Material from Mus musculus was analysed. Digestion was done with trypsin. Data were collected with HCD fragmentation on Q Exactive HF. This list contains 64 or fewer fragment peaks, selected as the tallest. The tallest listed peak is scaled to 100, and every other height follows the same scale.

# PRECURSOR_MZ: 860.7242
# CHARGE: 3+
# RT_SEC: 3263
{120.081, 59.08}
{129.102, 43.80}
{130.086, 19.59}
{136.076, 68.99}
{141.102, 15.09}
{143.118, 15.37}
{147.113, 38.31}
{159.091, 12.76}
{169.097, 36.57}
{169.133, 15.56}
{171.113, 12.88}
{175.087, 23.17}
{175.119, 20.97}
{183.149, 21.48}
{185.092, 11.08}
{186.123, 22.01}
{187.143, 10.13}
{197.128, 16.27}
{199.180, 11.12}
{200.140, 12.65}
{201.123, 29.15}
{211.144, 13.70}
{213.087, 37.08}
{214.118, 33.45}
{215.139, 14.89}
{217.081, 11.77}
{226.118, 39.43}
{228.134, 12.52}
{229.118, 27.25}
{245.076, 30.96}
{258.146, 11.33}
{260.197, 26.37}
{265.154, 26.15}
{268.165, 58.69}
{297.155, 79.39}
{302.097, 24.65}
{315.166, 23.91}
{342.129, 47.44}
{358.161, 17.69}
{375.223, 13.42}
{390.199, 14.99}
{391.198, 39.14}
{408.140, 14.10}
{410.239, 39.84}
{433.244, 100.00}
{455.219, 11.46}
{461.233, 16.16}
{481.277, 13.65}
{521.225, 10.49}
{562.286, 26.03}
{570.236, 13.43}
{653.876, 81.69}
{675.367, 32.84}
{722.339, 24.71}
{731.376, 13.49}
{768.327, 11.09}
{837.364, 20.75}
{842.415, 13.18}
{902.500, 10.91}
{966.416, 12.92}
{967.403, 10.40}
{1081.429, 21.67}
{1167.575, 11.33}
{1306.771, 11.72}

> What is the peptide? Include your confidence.
LDEYLNSPLPDEIDEN[+0.9840]SMEDIK
Match confidence: 99%
Next best: none in contention

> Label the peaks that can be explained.
y1-H2O at 129.102 | y1-NH3 at 130.086 | immonium Y at 136.076 | y1 at 147.113 | a2 at 201.123 | b2 at 229.118 | y2 at 260.197 | internal LNS-H2O at 297.155 | internal LNS at 315.166 | internal PDE at 342.129 | b3 at 358.161 | y3 at 375.223 | internal YLN at 391.198 | internal DEY at 408.140 | b4 at 521.225 | internal PDEID at 570.236 | y6 at 722.339 | y13++ at 768.327 | y7 at 837.364 | y8 at 966.416 | y9 at 1081.429

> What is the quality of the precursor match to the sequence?
Calculated m/z 860.7230 implies an error of +1.4 ppm.

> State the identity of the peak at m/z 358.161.
The peak at m/z 358.161 comes from b3, that is, the first 3 residues (LDE), charge 1+.

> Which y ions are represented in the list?
y1, y2, y3, y6, y7, y8, y9 and y13.